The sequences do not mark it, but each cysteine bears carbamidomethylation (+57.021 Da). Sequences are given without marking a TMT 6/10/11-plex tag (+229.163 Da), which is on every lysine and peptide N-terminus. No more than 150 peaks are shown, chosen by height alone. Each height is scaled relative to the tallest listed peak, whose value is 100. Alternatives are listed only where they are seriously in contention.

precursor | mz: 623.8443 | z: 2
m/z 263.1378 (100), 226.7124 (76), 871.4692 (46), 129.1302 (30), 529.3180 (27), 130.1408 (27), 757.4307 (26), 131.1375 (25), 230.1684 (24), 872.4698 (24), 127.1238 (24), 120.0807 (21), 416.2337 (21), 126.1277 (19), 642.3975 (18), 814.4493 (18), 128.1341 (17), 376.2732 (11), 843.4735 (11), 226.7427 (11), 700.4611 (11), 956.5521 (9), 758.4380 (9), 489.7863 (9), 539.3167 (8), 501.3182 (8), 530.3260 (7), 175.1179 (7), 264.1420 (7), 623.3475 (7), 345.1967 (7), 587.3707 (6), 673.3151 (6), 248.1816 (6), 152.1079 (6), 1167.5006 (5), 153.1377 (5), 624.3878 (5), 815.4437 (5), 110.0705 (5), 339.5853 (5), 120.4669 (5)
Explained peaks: y(2) (263.1378), b(1) (345.1967), b(2) (416.2337), b(3) (529.3180), b(4) (642.3975), b(5) (757.4307), b(6) (814.4493), b(7) (871.4692), a(3) (501.3182), a(7) (843.4735), imm. F (120.0807), cleaved tag (230.1684), reporter (126.1277), reporter (127.1238), reporter (128.1341), reporter (129.1302), reporter (130.1408), reporter (131.1375), y(2) isotope (264.1420), b(3) isotope (530.3260), b(5) isotope (758.4380), b(6) isotope (815.4437), b(7) isotope (872.4698)
Sequences that fit:
* DAILDGGIPF [99%]
Modified residues: only the fixed ones
Monoisotopic mass: 1245.6808 Da
Error: -5.4 ppm
Matched intensity: 72%
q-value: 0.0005

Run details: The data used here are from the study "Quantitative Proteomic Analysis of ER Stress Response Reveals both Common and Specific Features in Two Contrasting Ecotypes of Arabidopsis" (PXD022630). The material is from Arabidopsis thaliana. Sample details: material: whole seedlings. Digested with trypsin. Note that the data were acquired on Q Exactive with HCD fragmentation.